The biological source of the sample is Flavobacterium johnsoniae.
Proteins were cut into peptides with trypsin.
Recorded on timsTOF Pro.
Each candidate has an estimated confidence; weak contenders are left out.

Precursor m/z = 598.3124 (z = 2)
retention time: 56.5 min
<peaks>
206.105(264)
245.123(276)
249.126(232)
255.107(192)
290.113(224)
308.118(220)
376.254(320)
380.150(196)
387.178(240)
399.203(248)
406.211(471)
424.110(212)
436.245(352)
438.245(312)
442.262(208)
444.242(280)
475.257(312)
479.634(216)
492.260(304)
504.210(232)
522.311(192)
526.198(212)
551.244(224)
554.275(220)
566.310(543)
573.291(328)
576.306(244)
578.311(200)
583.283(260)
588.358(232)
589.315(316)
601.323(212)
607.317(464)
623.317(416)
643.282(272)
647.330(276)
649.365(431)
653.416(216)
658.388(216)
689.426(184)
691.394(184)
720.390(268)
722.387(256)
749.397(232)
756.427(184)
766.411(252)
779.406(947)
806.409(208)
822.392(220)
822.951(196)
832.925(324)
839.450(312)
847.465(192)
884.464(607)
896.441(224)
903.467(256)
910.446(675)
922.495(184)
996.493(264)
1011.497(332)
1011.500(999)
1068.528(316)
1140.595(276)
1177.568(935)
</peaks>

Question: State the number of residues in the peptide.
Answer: A total of 11 residues.

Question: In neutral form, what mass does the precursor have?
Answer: Take the m/z, subtract 1.00728, multiply what remains by 2, and you get 1194.610 Da.

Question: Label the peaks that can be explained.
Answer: {"399.20": "b4-H2O", "554.28": "y10-NH3^2", "566.31": "precursor-CH4SO^2", "623.32": "y5", "658.39": "y6-CH4SO", "722.39": "y6", "779.41": "y7", "910.45": "y8", "1011.50": "y9"}

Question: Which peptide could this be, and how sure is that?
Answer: AITMGVSTIM(+15.99)R - firm, 99%